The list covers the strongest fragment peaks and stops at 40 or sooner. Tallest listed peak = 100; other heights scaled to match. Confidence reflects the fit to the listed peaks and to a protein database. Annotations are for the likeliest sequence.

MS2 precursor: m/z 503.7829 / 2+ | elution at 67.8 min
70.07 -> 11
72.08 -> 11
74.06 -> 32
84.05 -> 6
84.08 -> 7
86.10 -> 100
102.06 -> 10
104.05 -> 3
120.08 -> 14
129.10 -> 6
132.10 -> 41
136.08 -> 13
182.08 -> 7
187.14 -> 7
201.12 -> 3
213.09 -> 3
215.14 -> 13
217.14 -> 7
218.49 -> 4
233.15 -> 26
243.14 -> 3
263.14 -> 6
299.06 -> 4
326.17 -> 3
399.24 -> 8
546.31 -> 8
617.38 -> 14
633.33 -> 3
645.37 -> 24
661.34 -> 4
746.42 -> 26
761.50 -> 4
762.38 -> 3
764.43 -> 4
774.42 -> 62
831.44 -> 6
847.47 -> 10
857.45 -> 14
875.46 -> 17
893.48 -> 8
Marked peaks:
132.10 y1 +L
233.15 y2 +T
764.43 y6
893.48 y7 +E
243.14 b2 +IE
399.24 b3 +R
546.31 b4 +F
645.37 b5 +V
774.42 b6 +E
875.46 b7 +T
746.42 y6-H2O
857.45 b7-H2O
215.14 a2
617.38 a5
847.47 a7
72.08 V immonium
74.06 T immonium
84.05 E-H2O immonium
86.10 L/I immonium
102.06 E immonium
120.08 F immonium
Likeliest peptide: IERFVETL - 0.99
Modifications: none
Calculated mass: 1005.5495 Da
Explained intensity: 81%
Cleavages seen: 7 of 7
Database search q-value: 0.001
Protein match: A disintegrin and metalloproteinase with thrombospondin motifs 6 (ADAMTS6, Q9UKP5)
Residues: 248-255
Organism: Homo sapiens

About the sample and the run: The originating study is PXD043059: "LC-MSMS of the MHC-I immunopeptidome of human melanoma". The sample was obtained from Homo sapiens. Sample conditions: extract: MHC class I immunoprecipitated peptides. The experiment did not involve protease digestion of the sample. What were the spectra measured on? orbitrap.